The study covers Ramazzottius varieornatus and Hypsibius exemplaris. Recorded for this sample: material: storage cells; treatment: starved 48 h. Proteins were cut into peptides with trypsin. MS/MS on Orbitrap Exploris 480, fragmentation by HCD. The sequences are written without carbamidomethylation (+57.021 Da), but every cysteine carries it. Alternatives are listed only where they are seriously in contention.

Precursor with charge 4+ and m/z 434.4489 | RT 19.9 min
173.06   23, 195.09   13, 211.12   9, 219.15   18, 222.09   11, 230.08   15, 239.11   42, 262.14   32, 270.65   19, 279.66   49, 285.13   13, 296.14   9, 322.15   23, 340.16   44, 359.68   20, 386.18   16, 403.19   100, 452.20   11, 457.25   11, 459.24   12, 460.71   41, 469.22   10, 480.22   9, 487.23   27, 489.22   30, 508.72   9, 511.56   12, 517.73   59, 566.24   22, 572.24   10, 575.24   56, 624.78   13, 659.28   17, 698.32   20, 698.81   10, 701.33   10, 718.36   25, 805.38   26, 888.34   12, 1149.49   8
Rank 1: TTHFVDGGDSGNREDK, very high
Mods: none; Error: +3.4 ppm; Backbone bonds with an ion: 10 of 15; From protein: Large ribosomal subunit protein uL30 (RvY_10818-1, A0A1D1VG27); Position in protein: 254-269; Taxon: Ramazzottius varieornatus; Measured neutral mass: 1733.766 Da; Residues whose order the peaks leave open: G11-E14, D15-K16
Matched peaks:
173.06   23 <DG internal>, 195.09   13 <?>, 211.12   9 <TH-CO internal>, 219.15   18 <?>, 222.09   11 <?>, 230.08   15 <DGG internal>, 239.11   42 <TH internal>, 262.14   32 <y2>, 270.65   19 <?>, 279.66   49 <?>, 285.13   13 <HF internal>, 296.14   9 <?>, 322.15   23 <b3-H2O>, 340.16   44 <b3>, 359.68   20 <y6²⁺>, 386.18   16 <THF internal>, 403.19   100 <y7²⁺>, 452.20   11 <y8-NH3²⁺>, 457.25   11 <?>, 459.24   12 <a4>, 460.71   41 <y8²⁺>, 469.22   10 <b4-H2O>, 480.22   9 <y9-H2O²⁺>, 487.23   27 <b4>, 489.22   30 <y9²⁺>, 508.72   9 <y10-H2O²⁺>, 511.56   12 <y14³⁺>, 517.73   59 <y10²⁺>, 566.24   22 <y11-H2O²⁺>, 572.24   10 <?>, 575.24   56 <y11²⁺>, 624.78   13 <y12²⁺>, 659.28   17 <?>, 698.32   20 <y13²⁺>, 698.81   10 <?>, 701.33   10 <b6>, 718.36   25 <y6>, 805.38   26 <y7>, 888.34   12 <?>, 1149.49   8 <y11>